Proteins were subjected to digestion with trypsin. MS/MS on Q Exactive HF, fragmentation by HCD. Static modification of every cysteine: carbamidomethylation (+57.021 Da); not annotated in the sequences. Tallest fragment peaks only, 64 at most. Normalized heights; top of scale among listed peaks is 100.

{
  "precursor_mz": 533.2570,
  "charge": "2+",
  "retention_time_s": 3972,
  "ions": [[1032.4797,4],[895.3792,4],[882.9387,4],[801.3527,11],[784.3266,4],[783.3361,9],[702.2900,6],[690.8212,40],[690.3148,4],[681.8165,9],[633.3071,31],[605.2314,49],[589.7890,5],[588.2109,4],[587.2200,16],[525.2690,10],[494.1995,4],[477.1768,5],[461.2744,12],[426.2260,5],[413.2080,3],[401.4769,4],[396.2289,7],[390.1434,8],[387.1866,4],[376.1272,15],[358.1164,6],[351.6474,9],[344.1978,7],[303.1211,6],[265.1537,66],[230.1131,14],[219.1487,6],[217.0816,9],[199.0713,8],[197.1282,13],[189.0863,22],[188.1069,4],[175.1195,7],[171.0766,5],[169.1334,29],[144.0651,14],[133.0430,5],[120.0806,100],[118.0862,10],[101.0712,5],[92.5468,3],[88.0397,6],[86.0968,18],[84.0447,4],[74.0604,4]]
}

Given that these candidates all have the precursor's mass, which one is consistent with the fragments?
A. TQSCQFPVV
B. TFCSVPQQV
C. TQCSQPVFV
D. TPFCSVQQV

C = TQCSQPVFV. Tally of matched b and y ions: 5 for A, 1 for B, 9 for C and 1 for D.

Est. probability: 0.99
Annotated peaks: a1 (74.0604); Imm-Q-NH3 (84.0447); Imm-Q (101.0712); y1 (118.0862); Imm-F (120.0806); Imm-C(cam) (133.0430); int PV-CO (169.1334); int PV (197.1282); b2 (230.1131); y2 (265.1537); int PVF (344.1978); int QCS-H2O (358.1164); int QCS (376.1272); b3 (390.1434); y4 (461.2744); b4 (477.1768); b5-H2O (587.2200); b5-NH3 (588.2109); b5 (605.2314); b6 (702.2900); b7-H2O (783.3361); b7-NH3 (784.3266); b7 (801.3527)